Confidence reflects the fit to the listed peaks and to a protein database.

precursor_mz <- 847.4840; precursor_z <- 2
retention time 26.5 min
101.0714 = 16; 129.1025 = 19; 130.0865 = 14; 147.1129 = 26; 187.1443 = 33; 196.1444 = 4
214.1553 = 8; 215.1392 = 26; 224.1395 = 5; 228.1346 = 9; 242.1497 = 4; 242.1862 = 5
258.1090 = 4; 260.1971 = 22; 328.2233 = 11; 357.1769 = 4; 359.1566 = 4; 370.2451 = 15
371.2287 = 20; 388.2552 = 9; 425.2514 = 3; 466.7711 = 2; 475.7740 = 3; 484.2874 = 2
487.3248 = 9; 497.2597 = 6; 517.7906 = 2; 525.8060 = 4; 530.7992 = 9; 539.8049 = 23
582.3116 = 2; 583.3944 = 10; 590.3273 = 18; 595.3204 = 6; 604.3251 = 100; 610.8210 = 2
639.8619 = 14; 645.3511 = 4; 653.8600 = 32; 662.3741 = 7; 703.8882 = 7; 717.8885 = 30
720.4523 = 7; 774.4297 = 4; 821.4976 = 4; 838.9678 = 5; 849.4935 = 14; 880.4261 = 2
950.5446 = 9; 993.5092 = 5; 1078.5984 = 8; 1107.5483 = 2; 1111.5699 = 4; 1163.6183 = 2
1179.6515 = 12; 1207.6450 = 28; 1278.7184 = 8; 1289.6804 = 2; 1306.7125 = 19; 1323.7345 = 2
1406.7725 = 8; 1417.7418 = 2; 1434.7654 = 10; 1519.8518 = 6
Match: TLIVRHETQEVQIK
Reliability: 99%
Runners-up: none in contention
Elemental formula: C74H128N22O23; Theoretical neutral mass: 1692.9523 Da; Share of listed intensity explained: 87%
Explained peaks: Imm-Q = 101.0714; y1-H2O = 129.1025; y1-NH3 = 130.0865; y1 = 147.1129; a2 = 187.1443; QI-CO internal = 214.1553; b2 = 215.1392; VQ internal = 228.1346; QI internal = 242.1497; y2-H2O = 242.1862; QE internal = 258.1090; y2 = 260.1971; b3 = 328.2233; QEV internal = 357.1769; ETQ internal = 359.1566; y3-H2O = 370.2451; y3-NH3 = 371.2287; y3 = 388.2552; b7(2+) = 425.2514; b8-H2O(2+) = 466.7711; b8(2+) = 475.7740; y4 = 487.3248; b9-H2O(2+) = 530.7992; b9(2+) = 539.8049; b5 = 583.3944; b10-H2O(2+) = 595.3204; b10(2+) = 604.3251; b11-NH3(2+) = 645.3511; b11(2+) = 653.8600; b12(2+) = 717.8885; b6 = 720.4523; b13(2+) = 774.4297; a7 = 821.4976; parent-NH3(2+) = 838.9678; b7 = 849.4935; b8 = 950.5446; b9 = 1078.5984; y9 = 1111.5699; a10 = 1179.6515; b10 = 1207.6450; a11 = 1278.7184; b11-NH3 = 1289.6804; b11 = 1306.7125; a12 = 1406.7725; b12-NH3 = 1417.7418; b12 = 1434.7654

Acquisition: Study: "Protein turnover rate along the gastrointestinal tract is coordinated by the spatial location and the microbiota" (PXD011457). organism=Mus musculus. The sample was digested using trypsin. Dissociation method: HCD.